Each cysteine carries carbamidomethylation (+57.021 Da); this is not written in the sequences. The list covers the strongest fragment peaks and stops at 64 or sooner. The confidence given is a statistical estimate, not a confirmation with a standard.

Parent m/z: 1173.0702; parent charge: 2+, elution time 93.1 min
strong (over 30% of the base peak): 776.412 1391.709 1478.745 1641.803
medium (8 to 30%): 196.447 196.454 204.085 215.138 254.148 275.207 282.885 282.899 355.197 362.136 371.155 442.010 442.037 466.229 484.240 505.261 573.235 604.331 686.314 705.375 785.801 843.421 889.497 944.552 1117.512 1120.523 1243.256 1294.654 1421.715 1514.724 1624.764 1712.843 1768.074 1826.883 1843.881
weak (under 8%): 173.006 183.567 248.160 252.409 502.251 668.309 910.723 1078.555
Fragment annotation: y2 = 275.21; y4 = 505.26; y5 = 604.33; y6 = 705.38; y7 = 776.41; y8 = 889.50; y12 = 1294.65; y13 = 1391.71; y14 = 1478.75; y15 = 1641.80; y16 = 1712.84; y17 = 1843.88; b5 = 502.25; y15-NH3 = 1624.76; b3-H2O = 254.15; b4-H2O = 355.20; b5-H2O = 484.24; b7-H2O = 686.31; int. TI = 215.14; int. TEM = 362.14
Ranking: {"GTITEMAYSPNGAYLATVDDKK": 0.99}
Modifications: none
Monoisotopic mass: 2344.1257 Da
Precursor error: +0.1 ppm
Explained intensity: 65%
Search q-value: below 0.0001
Protein's organism: Sparus aurata

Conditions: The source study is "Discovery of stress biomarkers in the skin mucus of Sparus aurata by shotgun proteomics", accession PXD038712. The sample material stems from Sparus aurata. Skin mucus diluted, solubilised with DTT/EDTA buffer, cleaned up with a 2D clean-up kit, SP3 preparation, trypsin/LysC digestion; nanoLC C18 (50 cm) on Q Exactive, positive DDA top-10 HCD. Experimental condition: material: skin mucus; treatment: hypoxia. The digestion used trypsin. Instrument of acquisition: Q Exactive.